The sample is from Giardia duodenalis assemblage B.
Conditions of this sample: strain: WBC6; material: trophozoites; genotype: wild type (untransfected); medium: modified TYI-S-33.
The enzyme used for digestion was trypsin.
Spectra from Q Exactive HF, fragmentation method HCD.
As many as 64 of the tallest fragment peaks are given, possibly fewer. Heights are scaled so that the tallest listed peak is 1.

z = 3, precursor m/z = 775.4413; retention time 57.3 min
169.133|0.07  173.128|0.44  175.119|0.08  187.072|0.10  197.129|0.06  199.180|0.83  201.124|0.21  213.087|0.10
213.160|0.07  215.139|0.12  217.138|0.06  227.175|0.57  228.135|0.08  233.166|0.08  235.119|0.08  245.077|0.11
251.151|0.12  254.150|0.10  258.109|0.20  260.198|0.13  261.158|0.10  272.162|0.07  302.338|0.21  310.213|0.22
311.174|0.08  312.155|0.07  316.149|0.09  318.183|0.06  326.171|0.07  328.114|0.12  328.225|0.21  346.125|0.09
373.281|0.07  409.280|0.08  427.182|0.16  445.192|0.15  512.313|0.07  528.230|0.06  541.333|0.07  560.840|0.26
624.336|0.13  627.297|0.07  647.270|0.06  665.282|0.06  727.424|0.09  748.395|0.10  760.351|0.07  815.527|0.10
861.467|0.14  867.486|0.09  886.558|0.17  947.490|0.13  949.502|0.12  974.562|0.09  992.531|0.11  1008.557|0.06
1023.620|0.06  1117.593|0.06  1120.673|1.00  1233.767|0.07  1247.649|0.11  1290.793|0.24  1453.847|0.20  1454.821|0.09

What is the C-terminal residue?
K = lysine.

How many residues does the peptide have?
It contains 21 residues.

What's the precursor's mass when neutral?
Take the m/z, subtract 1.00728, multiply what remains by 3, and you get 2323.302 Da.

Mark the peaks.
y2 (260.198) | y3 (373.281) | y7 (815.527) | y8 (886.558) | y9 (1023.620) | y9 2+ (512.313) | y10 (1120.673) | y10 2+ (560.840) | y11 (1233.767) | y12 (1290.793) | y13 (1453.847) | y13 2+ (727.424) | b2 (227.175) | b3 (328.225) | b3-H2O (310.213) | b4-H2O (409.280) | a2 (199.180) | int. TV-CO (173.128) | int. LT-H2O (197.129) | int. TV (201.124) | int. LT (215.139) | int. PH (235.119) | int. DE (245.077) | int. ASL-H2O (254.150) | int. ASL (272.162) | int. TVD (316.149) | int. DET-H2O (328.114) | int. DET (346.125) | int. TVDE (445.192)

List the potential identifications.
LLTVDETVYGIPHASLLEIIK (99%)